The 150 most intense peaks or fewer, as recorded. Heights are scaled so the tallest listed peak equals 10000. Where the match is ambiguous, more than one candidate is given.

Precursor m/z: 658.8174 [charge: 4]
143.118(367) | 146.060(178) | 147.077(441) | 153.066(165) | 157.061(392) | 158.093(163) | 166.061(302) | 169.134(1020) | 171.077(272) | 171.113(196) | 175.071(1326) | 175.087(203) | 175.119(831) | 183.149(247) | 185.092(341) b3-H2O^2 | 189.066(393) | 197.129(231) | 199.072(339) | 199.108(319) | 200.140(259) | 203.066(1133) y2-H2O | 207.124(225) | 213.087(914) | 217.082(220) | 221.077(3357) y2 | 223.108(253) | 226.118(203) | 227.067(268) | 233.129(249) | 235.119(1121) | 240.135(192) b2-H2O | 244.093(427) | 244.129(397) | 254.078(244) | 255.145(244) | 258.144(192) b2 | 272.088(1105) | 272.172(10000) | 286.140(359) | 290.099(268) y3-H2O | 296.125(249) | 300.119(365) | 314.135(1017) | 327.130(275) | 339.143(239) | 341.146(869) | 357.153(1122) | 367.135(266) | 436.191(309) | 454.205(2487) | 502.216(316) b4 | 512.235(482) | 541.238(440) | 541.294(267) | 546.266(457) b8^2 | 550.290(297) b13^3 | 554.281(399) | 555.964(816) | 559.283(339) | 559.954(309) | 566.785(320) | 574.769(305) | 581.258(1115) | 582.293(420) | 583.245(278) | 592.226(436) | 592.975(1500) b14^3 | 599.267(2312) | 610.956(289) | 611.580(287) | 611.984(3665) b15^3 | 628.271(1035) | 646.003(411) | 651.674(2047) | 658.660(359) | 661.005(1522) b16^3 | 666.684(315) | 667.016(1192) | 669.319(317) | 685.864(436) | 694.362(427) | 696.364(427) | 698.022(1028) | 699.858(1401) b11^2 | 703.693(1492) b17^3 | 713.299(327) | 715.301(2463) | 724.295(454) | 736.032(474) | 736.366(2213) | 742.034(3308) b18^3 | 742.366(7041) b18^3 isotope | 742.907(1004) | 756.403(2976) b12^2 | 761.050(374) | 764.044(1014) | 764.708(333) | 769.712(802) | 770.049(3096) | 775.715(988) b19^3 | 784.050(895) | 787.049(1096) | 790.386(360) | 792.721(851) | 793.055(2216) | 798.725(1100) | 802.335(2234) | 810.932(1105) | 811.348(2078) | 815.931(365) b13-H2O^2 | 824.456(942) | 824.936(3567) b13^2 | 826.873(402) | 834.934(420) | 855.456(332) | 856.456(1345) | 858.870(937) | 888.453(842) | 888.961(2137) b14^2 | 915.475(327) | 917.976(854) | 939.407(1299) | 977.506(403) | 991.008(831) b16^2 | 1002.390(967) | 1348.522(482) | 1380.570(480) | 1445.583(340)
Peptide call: EKEDRRYNPPIIHQGFQDTSSD
Confidence: confident
Also possible: nothing close
Chemical formula: C112H170N34O40; Error: +3.5 ppm; Explained intensity: 31%; Measured neutral mass: 2631.240 Da; Order taken from the database: E1-K2, E3-D4, R5-N8, P9-I11, S21-D22

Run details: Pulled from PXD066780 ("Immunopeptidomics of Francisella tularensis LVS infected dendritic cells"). The analysis was done without digesting the sample with a protease. Source instrument: Q Exactive.